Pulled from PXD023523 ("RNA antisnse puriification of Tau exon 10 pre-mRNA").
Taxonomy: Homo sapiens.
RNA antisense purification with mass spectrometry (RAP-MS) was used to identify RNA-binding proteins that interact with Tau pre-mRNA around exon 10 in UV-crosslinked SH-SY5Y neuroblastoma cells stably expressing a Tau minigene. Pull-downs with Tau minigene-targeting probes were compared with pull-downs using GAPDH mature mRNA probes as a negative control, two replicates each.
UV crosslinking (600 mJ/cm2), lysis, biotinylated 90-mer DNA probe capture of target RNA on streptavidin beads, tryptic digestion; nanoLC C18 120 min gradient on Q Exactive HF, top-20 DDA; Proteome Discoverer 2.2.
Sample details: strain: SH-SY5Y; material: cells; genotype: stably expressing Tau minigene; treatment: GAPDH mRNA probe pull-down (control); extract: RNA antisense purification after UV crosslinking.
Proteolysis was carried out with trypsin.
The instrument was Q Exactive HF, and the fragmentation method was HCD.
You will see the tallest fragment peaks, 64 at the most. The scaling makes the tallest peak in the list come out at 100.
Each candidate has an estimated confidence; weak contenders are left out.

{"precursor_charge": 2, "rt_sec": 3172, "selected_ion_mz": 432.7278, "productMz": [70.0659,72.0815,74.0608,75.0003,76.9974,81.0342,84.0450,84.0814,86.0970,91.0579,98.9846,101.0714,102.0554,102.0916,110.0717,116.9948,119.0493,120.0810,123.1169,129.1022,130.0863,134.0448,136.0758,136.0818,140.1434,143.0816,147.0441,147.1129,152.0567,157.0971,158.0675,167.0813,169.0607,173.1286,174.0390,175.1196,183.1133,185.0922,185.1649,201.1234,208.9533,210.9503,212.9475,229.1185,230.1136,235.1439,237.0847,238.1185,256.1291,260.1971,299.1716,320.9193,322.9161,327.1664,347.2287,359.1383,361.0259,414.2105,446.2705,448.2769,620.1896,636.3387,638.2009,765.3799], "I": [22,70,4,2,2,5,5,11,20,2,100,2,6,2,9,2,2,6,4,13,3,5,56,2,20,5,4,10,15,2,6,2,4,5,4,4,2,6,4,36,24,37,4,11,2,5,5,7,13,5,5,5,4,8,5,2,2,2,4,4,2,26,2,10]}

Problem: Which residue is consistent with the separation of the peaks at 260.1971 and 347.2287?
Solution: A gap of 87.0316 fits serine (S), residue mass 87.0320.

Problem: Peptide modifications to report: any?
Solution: Negative.

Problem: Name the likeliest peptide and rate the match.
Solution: LDGTMSIK
Probability correct: 0.95
Not ruled out: none

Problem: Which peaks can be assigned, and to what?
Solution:
74.06 Imm-T
84.08 Imm-K-NH3
86.10 Imm-L/I
129.10 y1-H2O
130.09 y1-NH3
147.11 y1
201.12 a2
229.12 b2
260.20 y2
347.23 y3
636.34 y6

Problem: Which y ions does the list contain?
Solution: y1, y2, y3 and y6.

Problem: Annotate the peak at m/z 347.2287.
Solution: The ion observed at m/z 347.2287 is y3. It represents the last 3 residues (SIK), charge 1+.